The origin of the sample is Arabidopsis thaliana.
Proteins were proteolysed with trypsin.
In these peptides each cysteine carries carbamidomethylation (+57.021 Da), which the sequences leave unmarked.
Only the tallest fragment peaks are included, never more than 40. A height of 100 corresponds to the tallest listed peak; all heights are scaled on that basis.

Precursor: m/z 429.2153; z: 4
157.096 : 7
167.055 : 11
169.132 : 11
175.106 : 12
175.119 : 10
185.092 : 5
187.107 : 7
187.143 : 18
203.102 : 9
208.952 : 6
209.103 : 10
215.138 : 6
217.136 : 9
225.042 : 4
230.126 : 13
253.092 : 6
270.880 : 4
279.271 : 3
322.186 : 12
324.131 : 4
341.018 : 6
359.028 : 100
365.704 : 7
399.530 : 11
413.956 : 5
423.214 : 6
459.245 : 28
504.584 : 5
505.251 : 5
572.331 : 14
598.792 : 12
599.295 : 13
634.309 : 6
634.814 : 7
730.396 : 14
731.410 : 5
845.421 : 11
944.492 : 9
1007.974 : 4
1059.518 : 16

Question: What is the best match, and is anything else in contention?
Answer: {"TTLMAHDVDSALHFR": 0.99}

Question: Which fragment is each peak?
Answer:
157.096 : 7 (none)
167.055 : 11 (none)
169.132 : 11 (none)
175.106 : 12 (a2)
175.119 : 10 (y1)
185.092 : 5 (b2-18)
187.107 : 7 (none)
187.143 : 18 (internal-TL-28)
203.102 : 9 (b2)
208.952 : 6 (none)
209.103 : 10 (internal-AH)
215.138 : 6 (internal-TL)
217.136 : 9 (none)
225.042 : 4 (none)
230.126 : 13 (y3^2+)
253.092 : 6 (internal-HD)
270.880 : 4 (none)
279.271 : 3 (none)
322.186 : 12 (y2)
324.131 : 4 (internal-AHD)
341.018 : 6 (none)
359.028 : 100 (none)
365.704 : 7 (y6^2+)
399.530 : 11 (y10^3+)
413.956 : 5 (none)
423.214 : 6 (y7^2+)
459.245 : 28 (y3)
504.584 : 5 (y13^3+)
505.251 : 5 (none)
572.331 : 14 (y4)
598.792 : 12 (y10^2+)
599.295 : 13 (y10^2+ 13C)
634.309 : 6 (y11^2+)
634.814 : 7 (y11^2+ 13C)
730.396 : 14 (y6)
731.410 : 5 (none)
845.421 : 11 (y7)
944.492 : 9 (y8)
1007.974 : 4 (none)
1059.518 : 16 (y9)